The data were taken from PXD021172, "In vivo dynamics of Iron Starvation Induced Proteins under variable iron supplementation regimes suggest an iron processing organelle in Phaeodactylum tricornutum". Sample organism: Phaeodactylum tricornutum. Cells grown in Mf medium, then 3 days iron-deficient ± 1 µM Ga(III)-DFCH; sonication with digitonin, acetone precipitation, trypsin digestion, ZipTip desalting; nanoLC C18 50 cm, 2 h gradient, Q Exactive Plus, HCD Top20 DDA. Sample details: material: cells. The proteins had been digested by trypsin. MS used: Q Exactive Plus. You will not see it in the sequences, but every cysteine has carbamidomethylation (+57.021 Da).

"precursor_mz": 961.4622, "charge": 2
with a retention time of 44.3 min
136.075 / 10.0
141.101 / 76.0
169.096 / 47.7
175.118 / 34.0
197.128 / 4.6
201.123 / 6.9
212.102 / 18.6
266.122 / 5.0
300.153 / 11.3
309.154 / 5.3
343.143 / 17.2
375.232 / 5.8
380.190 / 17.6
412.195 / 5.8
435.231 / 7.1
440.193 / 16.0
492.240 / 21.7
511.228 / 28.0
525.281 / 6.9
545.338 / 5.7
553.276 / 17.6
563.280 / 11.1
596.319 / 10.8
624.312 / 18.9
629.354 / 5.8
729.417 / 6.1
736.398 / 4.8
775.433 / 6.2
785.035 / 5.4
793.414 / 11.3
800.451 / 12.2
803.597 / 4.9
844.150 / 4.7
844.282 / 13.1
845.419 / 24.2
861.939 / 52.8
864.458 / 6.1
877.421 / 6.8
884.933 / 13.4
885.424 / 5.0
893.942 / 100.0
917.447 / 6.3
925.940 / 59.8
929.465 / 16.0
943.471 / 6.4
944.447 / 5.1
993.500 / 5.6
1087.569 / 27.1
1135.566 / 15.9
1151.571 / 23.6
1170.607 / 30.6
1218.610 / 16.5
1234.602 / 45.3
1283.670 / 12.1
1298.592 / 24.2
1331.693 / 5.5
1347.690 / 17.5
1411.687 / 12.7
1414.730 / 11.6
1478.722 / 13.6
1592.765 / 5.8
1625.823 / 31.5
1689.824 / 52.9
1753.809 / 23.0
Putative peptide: APPNMIM(+15.99)GTEAGTM(+15.99)LTVR
ID confidence: 99%
PTMs: oxidation on M7 and oxidation on M14
Precursor mass error: -0.5 ppm
Matched intensity: 64%
Bond coverage: 12 of 17
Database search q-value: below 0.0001
Order not fixed by the main ion series: P3-N4, G8-T9, T13-L15, T16-V17
Explained peaks: 175.118 = y1, 375.232 = y3, 736.398 = y6, 793.414 = y7, 864.458 = y8, 993.500 = y9, 1151.571 = y11, 1298.592 = y12, 1411.687 = y13, 1753.809 = y16, 877.421 = y16++, 925.940 = y17++, 169.096 = b2, 380.190 = b4, 511.228 = b5, 624.312 = b6, 729.417 = y7-CH4SO, 1087.569 = y11-CH4SO, 1234.602 = y12-CH4SO, 1347.690 = y13-CH4SO, 1478.722 = y14-CH4SO, 1592.765 = y15-CH4SO, 1689.824 = y16-CH4SO, 893.942 = y17-CH4SO++, 141.101 = a2, 596.319 = a6, 309.154 = internal-PPN, 343.143 = internal-PNM, 440.193 = internal-PPNM, 553.276 = internal-PPNMI